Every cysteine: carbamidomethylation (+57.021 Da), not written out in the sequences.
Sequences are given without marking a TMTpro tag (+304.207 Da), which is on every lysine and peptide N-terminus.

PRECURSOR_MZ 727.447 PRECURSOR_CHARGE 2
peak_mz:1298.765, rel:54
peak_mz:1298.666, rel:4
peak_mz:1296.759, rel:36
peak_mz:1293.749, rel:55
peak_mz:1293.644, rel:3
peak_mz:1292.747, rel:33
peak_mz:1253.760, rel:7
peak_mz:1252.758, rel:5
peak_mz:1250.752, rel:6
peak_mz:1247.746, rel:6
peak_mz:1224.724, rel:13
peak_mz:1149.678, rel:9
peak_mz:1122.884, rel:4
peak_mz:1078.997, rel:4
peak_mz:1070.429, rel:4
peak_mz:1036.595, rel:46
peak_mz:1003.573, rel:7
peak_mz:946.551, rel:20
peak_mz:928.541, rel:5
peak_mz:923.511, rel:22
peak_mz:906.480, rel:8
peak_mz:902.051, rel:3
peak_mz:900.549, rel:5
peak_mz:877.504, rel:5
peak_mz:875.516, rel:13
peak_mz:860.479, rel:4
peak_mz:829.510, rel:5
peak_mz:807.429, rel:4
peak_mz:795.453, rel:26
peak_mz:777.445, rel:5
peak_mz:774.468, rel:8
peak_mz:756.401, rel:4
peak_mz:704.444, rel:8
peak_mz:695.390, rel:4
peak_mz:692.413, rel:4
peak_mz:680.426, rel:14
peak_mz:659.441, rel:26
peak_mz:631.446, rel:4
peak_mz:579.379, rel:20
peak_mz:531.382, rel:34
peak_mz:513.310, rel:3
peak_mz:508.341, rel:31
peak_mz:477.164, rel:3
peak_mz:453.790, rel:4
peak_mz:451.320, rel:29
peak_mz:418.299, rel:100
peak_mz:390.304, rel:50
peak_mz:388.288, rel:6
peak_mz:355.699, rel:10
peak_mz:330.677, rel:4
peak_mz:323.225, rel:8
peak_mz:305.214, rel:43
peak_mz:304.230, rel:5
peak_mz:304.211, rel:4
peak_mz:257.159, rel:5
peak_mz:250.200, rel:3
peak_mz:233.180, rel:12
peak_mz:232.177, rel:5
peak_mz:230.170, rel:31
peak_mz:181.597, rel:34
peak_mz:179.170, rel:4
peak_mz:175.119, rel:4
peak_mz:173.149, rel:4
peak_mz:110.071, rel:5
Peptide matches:
  ILQS(fo)TAGK (prob. 90%)
Modified residues: formylation on S4
Share of listed intensity explained: 53%
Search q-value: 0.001
Source protein: Maleylacetoacetate isomerase (Gstz1, Q9WVL0)
Measured neutral mass: 1452.879 Da
Order not fixed by the main ion series: none
Fragment assignments:
- 418.299: b1
- 390.304: a1
- 1036.595: y7
- 305.214: tag ion
- 531.382: b2
- 508.341: y2
- 451.320: y1
- 659.441: b3
- 795.453: y5
- 923.511: y6
- 946.551: b6
- 579.379: y3
- 680.426: y4
- 875.516: b5
- 774.468: b4
- 906.480: y6-NH3
- 1003.573: b7
- 777.445: y5-H2O
- 928.541: b6-H2O
- 631.446: a3

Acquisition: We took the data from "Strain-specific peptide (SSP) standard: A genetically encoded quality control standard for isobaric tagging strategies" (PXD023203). The sample is from Mus musculus. Recorded for this sample: material: liver; mixed channels: liver from 8 mouse strains (129S1/SvImJ, A/J, C57BL/6J, CAST/EiJ, NOD/ShiLtJ, NZO/HlLtJ, PWK/PhJ, WSB/EiJ). Digest: trypsin. MS/MS on Orbitrap Eclipse, fragmentation by HCD.